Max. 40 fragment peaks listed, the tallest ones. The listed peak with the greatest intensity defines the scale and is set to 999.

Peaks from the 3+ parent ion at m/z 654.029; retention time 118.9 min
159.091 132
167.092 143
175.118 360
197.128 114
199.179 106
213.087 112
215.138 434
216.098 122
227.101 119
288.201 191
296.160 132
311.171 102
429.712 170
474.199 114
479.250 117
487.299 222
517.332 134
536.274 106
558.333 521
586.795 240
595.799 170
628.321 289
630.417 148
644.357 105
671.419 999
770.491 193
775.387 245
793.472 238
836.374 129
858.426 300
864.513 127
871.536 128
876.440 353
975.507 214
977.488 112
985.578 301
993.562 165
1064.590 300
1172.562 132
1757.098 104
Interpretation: C(+57.02)RPTIFTVNTVLAAQLR
Match confidence: confident
Elemental formula: C86H146N26O24S | Explained intensity: 69% | Bonds covered: 11 of 16 | Neutral mass: 1959.065 Da | Termini: one end was not made by the enzyme | Residues whose order the peaks leave open: C1-I5, A14-Q15
Annotation: y1 175.12 | int TI-H2O 197.13 | int TI 215.14 | int NT 216.10 | y2 288.20 | b7-H2O^2 429.71 | b8-H2O^2 479.25 | y4 487.30 | b9-H2O^2 536.27 | y5 558.33 | b10-H2O^2 586.80 | b10^2 595.80 | b5 628.32 | y6 671.42 | y7 770.49 | b6 775.39 | b7-H2O 858.43 | y8 871.54 | b7 876.44 | b8 975.51 | y9 985.58

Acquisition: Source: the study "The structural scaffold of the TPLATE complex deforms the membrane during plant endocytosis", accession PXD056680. The sample was taken from Arabidopsis thaliana. The peptides come from proteins digested with trypsin.